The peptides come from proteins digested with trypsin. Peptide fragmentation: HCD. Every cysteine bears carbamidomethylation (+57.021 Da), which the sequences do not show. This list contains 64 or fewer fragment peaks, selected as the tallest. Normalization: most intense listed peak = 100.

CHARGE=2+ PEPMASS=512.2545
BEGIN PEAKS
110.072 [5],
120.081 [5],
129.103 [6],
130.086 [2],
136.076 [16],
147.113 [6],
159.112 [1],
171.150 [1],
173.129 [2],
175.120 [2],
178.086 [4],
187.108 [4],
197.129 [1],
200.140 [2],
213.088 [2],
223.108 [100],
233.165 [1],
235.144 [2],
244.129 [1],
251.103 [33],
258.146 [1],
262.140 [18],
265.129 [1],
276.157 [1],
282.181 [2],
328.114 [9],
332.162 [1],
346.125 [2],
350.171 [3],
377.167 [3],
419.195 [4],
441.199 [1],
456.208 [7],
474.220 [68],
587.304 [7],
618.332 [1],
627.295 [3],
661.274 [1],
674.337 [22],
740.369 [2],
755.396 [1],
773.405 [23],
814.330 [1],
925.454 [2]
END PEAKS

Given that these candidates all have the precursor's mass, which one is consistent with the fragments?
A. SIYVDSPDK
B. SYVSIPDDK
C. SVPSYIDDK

B: SYVSIPDDK. Matching the b and y ions to the spectrum gives 2 for A, 9 for B and 4 for C.

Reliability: 99%
Interpreted peaks: y_1-H2O+ 129.103, y_1-NH3+ 130.086, Imm-Y 136.076, y_1+ 147.113, int VS-CO 159.112, int VS 187.108, int PD 213.088, a_2+ 223.108, y_2-H2O+ 244.129, b_2+ 251.103, y_2+ 262.140, int PDD 328.114, b_3-H2O+ 332.162, b_3+ 350.171, y_3+ 377.167, b_4-H2O+ 419.195, int IPDD 441.199, y_4-H2O+ 456.208, y_4+ 474.220, y_5+ 587.304, y_6+ 674.337, y_7-H2O+ 755.396, y_7+ 773.405